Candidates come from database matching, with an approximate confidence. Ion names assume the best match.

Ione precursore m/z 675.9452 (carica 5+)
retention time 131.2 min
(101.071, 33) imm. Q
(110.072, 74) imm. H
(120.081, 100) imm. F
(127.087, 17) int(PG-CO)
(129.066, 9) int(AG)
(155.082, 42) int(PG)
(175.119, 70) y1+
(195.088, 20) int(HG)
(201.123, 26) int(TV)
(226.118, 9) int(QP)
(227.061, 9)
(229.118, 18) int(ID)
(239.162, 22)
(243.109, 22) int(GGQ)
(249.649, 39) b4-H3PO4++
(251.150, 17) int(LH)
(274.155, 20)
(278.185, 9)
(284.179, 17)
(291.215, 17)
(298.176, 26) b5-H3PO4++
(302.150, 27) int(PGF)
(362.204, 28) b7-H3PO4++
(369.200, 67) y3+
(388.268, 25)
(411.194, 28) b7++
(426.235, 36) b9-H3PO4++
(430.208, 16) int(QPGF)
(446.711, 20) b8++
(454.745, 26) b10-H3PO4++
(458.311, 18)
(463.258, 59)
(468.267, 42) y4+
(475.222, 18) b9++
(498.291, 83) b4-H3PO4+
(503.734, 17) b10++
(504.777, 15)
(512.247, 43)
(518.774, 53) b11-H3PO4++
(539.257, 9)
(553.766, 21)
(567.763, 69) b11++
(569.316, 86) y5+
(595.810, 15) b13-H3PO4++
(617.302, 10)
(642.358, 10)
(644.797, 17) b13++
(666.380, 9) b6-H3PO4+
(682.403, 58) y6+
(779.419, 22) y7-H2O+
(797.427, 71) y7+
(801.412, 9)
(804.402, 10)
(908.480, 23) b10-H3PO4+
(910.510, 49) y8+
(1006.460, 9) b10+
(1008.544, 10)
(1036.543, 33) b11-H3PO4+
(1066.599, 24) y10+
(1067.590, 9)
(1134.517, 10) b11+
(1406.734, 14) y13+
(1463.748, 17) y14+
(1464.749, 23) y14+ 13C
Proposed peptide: [iTRAQ4plex]-RAGS[Phospho]PAGAGGQPGFAGVLHGPQDGVIDLTVGHR
How sure: 99%
Other possibilities: n/a
PTMs: an iTRAQ 4-plex tag on the N-terminus and phosphorylation on S4
Theoretical neutral mass: 3374.6755 Da
Bond coverage: 16 of 32
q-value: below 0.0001
Organism: Mus musculus
Observed mass: 3374.690 Da
Order taken from the database: R1-G7, P12-G13, F14-H19, P21-D23, G24-V25, G31-H32

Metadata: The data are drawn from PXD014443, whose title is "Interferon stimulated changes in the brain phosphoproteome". The sample comes from Mus musculus. Conditions of this sample: material: primary astrocytes; extract: singly phosphorylated peptides; fraction: 2. Digestion of the proteins employed trypsin. The instrument in this experiment was Q Exactive.